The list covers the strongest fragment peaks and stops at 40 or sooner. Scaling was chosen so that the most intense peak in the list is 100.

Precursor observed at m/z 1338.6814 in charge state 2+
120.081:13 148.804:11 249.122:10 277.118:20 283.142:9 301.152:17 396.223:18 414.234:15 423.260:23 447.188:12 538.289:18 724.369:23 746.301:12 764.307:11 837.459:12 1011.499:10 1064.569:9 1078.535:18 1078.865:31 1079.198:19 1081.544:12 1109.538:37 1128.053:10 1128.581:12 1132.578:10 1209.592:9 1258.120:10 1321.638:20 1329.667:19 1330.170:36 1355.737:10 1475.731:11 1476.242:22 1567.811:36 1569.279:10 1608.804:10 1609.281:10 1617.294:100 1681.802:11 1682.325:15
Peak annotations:
* 1109.538 = b10
* 1567.811 = y12
* 1330.170 = p-17(2+)
* 724.369 = y5
* 423.260 = y3
* 1321.638 = b12
* 1329.667 = p-18(2+)
* 538.289 = y4
* 396.223 = b4-18
* 301.152 = b3
* 414.234 = b4
* 1081.544 = a10
* 837.459 = y6
* 1355.737 = y10
* 1064.569 = y8
* 283.142 = b3-18
Peptide: AQTIIENCVHPDYKNILWDYLK
Conf.: fairly confident
Error: +2.4 ppm
Protein match: Succinate CoA transferase (Amuc_0206, B2UMA1)
Location: 440-461
Precursor neutral mass: 2675.348 Da
Order not fixed by the main ion series: A1-T3, I5-H10, P11-D12, Y13-K14, N15-I16, Y20-K22

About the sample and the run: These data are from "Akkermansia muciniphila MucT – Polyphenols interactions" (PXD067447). The material is from Akkermansia muciniphila ATCC BAA-835. Sample details: strain: MucT (ATCC BAA-835); material: cells; medium: basal medium; treatment: vehicle control; time: 12 h. Digestion was done with trypsin. Note that the data were acquired on Orbitrap Exploris 480 with HCD fragmentation.